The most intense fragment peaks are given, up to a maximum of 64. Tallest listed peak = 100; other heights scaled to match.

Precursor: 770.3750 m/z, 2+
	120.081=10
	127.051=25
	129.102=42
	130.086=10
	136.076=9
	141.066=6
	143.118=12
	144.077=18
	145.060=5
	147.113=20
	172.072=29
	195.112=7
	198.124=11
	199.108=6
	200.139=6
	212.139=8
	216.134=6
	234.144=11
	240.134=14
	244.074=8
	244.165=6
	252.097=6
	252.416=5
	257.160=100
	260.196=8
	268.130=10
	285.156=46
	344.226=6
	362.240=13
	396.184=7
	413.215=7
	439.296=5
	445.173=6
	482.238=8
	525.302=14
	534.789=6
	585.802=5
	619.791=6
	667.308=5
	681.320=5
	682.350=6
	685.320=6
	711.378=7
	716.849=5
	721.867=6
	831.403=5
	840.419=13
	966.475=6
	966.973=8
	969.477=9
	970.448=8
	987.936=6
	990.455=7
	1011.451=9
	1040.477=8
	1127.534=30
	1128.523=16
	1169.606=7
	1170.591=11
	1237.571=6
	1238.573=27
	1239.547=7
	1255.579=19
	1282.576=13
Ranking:
#1 [+57.0215]-NLQSAEEWYKSK (80%)
Measured neutral mass: 1538.735 Da
Matched peaks: 129.102 y1-H2O, 130.086 y1-NH3, 136.076 imm. Y, 144.077 a1, 147.113 y1, 172.072 b1, 216.134 y2-H2O, 234.144 y2, 257.160 a2, 268.130 b2-NH3, 285.156 b2, 344.226 y3-H2O, 362.240 y3, 396.184 b3-NH3, 413.215 b3, 445.173 int(EEW), 482.238 b4-H2O, 525.302 y4, 619.791 y10-NH3^2, 711.378 y5, 840.419 y6, 969.477 y7, 1127.534 y9, 1237.571 y10-H2O, 1238.573 y10-NH3, 1255.579 y10

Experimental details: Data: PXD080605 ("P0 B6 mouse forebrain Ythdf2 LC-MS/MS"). The sample derives from Mus musculus. Experimental condition: strain: C57BL/6; material: forebrain; time: postnatal day 0; genotype: wild type; treatment: Ythdf2 antibody pull-down; extract: co-immunoprecipitation, in-gel digest. enzyme=trypsin. MS2 spectra: HCD, acquired on Q Exactive Plus.